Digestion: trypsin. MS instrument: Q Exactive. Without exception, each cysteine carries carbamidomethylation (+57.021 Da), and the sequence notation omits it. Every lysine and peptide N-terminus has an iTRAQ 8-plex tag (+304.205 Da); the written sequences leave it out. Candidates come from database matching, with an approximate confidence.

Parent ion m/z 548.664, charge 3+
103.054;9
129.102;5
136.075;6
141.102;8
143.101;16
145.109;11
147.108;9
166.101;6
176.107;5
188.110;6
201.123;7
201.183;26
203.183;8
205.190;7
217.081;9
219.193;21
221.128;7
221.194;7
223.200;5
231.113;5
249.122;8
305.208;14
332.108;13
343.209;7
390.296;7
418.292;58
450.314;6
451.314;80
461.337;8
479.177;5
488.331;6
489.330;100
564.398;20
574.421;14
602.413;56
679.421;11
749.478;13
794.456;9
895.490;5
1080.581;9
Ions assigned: 451.314 y1+; 564.398 y2+; 679.421 y3+; 794.456 y4+; 895.490 y5+; 418.292 b1+; 489.330 b2+; 602.413 b3+; 749.478 b4+; 1080.581 b7+; 390.296 a1+; 461.337 a2+; 574.421 a3+; 217.081 internal-TD; 221.128 internal-FT-CO; 231.113 internal-FT-H2O; 249.122 internal-FT; 332.108 internal-TDD; 479.177 internal-FTDD; 305.208 cleaved tag
Rank 1: LAIFTDDIK [firm, 99%]
Modifications: only the fixed ones | Chemical formula: C62[13C]14H126N16[15N]2O21 | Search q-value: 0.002